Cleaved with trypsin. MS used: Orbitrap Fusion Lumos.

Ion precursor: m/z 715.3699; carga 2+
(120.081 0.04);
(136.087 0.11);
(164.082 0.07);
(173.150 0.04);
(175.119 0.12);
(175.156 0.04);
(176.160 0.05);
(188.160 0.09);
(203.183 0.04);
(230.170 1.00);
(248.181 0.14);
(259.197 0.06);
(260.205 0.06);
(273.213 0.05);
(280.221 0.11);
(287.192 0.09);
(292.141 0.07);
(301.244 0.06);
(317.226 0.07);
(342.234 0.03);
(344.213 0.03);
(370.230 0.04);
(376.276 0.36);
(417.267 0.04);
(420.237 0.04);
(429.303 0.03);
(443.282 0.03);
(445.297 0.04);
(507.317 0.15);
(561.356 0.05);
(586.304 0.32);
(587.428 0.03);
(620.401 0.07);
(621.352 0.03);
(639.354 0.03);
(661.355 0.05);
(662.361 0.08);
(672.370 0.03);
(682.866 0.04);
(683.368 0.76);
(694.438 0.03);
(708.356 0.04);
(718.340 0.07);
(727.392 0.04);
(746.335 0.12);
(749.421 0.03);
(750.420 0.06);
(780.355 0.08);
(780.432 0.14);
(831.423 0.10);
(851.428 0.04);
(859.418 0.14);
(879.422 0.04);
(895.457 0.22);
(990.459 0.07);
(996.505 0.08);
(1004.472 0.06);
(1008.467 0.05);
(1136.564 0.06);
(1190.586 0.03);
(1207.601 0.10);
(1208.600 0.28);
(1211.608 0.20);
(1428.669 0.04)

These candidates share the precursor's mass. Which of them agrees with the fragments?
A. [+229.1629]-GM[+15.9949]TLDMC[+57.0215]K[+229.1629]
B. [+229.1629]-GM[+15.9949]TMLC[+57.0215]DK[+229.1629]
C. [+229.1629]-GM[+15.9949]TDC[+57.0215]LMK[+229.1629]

C
Matched b and y ion counts: 4 for A, 4 for B and 7 for C.

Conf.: secure, 99%
Identified fragments: 230.17 whole tag | 683.37 precursor-CH4SO++ | 376.28 y1+ | 586.30 b4-CH4SO+ | 895.46 y5+ | 507.32 y2+ | 780.43 y4+ | 859.42 b6-CH4SO+ | 746.34 b5-CH4SO+ | 287.19 b1+ | 996.51 y6+ | 990.46 b7-CH4SO+ | 620.40 y3+ | 259.20 a1+ | 370.23 b2-CH4SO+